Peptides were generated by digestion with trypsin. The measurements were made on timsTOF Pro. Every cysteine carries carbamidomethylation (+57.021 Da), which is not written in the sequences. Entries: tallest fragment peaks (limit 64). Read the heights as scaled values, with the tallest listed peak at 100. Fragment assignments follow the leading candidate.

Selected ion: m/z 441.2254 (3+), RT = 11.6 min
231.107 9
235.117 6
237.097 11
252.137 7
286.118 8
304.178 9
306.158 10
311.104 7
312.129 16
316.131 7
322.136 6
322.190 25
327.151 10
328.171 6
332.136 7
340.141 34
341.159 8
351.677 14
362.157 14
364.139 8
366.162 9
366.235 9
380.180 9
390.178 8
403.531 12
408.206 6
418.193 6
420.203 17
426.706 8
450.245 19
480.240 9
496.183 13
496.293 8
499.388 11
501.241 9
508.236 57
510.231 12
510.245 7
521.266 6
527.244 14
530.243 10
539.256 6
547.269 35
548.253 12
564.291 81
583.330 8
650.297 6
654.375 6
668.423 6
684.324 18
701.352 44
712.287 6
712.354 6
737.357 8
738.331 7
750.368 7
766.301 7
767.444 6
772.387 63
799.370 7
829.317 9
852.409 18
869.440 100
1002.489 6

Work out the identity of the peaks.
  450.245 y3+
  564.291 y4+
  701.352 y5+
  772.387 y6+
  869.440 y7+
  403.531 y10+++
  322.190 b3+
  547.269 y4-NH3+
  684.324 y5-NH3+
  852.409 y7-NH3+
  426.706 y7-NH3++
  304.178 b3-H2O+
  306.158 int(PAH)
  390.178 int(NQF)
  420.203 int(PAHN)

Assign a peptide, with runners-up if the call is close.
LHAMPAHNQFR
Certainty: confident
Close rivals: nothing close